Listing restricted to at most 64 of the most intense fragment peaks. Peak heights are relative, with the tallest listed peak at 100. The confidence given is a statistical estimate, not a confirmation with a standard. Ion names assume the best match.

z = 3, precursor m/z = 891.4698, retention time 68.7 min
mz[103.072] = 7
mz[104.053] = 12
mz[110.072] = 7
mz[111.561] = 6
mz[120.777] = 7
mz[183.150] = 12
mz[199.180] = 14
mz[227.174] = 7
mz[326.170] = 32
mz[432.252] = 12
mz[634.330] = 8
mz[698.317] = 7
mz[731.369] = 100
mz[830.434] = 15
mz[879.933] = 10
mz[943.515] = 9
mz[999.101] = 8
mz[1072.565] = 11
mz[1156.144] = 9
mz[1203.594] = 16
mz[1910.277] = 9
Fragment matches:
432.252 y3
731.369 y6
830.434 y7
943.515 y8
1072.565 y9
1203.594 y10
227.174 b2
199.180 a2
326.170 int(PLD)
104.053 imm. M
Suggested sequence: LLPLDTYVESPAAVMELVPSDKER, probability 90%
Modifications: none
Molecular formula: C119H194N28O39S
Mass error: +3.6 ppm
Share of listed intensity explained: 72%
Bonds covered: 7 of 23
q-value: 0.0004
Taxon: Homo sapiens
Order not shown by the fragments: P3-V14, P19-D21, K22-R24

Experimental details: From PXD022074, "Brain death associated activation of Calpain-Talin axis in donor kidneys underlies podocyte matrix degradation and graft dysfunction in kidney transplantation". Biological source: Homo sapiens. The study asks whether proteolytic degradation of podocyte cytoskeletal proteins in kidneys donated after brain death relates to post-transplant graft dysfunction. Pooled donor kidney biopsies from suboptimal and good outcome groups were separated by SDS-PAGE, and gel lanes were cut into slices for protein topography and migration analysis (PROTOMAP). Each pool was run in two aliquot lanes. Experimental condition: run type: fraction series; material: kidney cortex biopsy, pooled; fraction: gel slice 08. enzyme=trypsin. MS/MS acquired on Q Exactive HF.